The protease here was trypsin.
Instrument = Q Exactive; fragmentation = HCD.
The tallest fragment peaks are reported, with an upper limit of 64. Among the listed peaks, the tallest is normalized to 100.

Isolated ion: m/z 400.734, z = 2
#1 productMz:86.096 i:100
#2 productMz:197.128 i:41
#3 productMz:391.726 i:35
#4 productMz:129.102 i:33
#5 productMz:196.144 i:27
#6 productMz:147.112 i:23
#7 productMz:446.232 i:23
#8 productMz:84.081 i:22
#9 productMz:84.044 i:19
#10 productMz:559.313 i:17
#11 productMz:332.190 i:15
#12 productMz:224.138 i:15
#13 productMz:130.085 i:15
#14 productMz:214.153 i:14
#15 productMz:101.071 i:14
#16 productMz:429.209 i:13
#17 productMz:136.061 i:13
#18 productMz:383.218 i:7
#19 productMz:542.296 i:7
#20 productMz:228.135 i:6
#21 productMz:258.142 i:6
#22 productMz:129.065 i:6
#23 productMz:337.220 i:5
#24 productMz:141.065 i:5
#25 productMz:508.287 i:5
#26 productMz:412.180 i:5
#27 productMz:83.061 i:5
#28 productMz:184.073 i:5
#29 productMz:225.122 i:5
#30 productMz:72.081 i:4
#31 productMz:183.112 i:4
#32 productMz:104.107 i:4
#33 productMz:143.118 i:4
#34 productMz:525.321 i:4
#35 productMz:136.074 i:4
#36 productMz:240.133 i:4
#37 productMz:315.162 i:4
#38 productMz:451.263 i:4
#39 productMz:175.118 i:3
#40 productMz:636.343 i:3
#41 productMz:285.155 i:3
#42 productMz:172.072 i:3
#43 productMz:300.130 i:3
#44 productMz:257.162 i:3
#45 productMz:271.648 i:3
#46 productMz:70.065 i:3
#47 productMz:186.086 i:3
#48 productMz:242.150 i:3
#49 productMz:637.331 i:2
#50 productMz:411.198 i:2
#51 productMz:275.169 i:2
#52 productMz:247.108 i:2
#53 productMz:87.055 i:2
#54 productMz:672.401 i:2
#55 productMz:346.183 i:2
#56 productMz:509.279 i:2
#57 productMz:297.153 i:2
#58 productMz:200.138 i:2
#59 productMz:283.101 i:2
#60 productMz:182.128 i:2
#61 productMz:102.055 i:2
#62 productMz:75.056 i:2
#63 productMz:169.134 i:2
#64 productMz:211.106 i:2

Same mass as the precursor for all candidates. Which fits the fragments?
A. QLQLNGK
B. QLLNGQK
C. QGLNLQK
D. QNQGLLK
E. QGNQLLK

B
In terms of matched b and y ions, the counts are 4 for A, 7 for B, 4 for C, 2 for D and 4 for E.

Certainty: firm
Marked peaks:
147.112: y1
275.169: y2
332.190: y3
446.232: y4
559.313: y5
672.401: y6
242.150: b2
129.102: y1-H2O
130.085: y1-NH3
258.142: y2-NH3
315.162: y3-NH3
429.209: y4-NH3
542.296: y5-NH3
271.648: y5-NH3++
224.138: b2-H2O
225.122: b2-NH3
337.220: b3-H2O
451.263: b4-H2O
508.287: b5-H2O
509.279: b5-NH3
636.343: b6-H2O
637.331: b6-NH3
101.071: a1
214.153: a2
391.726: precursor-H2O++
172.072: int NG
186.086: int GQ
200.138: int LN-CO
228.135: int LN
285.155: int LNG
300.130: int NGQ
84.044: Q-NH3 immonium
84.081: K-NH3 immonium
86.096: L/I immonium
87.055: N immonium